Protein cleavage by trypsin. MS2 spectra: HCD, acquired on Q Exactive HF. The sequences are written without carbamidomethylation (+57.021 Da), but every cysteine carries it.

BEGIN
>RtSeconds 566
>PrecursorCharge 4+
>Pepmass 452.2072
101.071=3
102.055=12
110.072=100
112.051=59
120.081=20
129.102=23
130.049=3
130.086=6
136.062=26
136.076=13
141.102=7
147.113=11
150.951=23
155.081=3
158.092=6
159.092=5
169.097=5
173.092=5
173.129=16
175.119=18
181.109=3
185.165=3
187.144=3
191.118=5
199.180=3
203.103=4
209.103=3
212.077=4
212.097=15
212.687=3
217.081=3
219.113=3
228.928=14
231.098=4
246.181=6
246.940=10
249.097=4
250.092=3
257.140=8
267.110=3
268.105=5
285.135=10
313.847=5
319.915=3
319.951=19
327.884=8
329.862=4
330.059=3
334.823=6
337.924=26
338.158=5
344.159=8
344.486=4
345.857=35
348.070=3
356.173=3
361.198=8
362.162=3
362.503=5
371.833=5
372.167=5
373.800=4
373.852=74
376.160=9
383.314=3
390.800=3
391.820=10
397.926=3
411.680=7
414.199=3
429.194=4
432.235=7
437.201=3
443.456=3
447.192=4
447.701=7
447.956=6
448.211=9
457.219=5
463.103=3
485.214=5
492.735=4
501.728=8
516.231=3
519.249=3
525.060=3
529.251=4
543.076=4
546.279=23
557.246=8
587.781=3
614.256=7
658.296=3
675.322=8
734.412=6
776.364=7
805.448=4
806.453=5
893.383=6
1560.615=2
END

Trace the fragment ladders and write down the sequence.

The precursor ion (m/z 452.2072, charge 4+) has a neutral mass of 1804.800 Da.

y ladder (C-terminus first), start = water + proton (19.018):
y1 175.119: +156.101 = R
y2 361.198: +186.079 = W
y3 432.235: +71.037 = A
y4 546.279: +114.044 = N
y5 675.322: +129.043 = E
y6 776.364: +101.042 = T
Spacing between the final y ion and MH+: 1029.44 = an unresolved gap

The b series is read from the N-terminus and starts from a proton (1.007):
b2 285.135: +284.128 = a gap that could be F + H
b3 356.173: +71.038 = A
b4 485.214: +129.041 = E
b5 614.256: +129.042 = E
b? 893.383: +279.127 = an unresolved gap

The complement of y 776.364 lies 137.07 from b 893.383: H

That gives <gap 284.128>AEE<gap 279.127>HTENAWR; these steps do not settle the rest.

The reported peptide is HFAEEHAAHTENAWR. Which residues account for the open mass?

The gap of 284.128 is HF, calculated 284.127.
The gap of 279.127 is HAA, calculated 279.133.
The peptide's calculated mass is 1804.803 Da.

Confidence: 0.99
Ion assignments: {"imm E": 102.06, "imm H": 110.07, "imm F": 120.08, "y(1)-NH3": 158.09, "imm W": 159.09, "y(1)": 175.12, "a(2)": 257.14, "b(2)": 285.14, "b(9)^3": 344.16, "b(3)": 356.17, "y(2)": 361.20, "internal-NAW": 372.17, "b(6)^2": 376.16, "b(7)^2": 411.68, "y(3)": 432.24, "prec-H2O^4": 447.70, "prec-NH3^4": 447.96, "y(7)-H2O^2": 448.21, "y(7)^2": 457.22, "b(4)": 485.21, "y(8)^2": 492.74, "y(9)-H2O^2": 519.25, "y(4)-NH3": 529.25, "y(4)": 546.28, "b(10)-H2O^2": 557.25, "y(10)-H2O^2": 587.78, "b(5)": 614.26, "y(5)-NH3": 658.30, "y(5)": 675.32, "y(6)": 776.36, "b(8)": 893.38}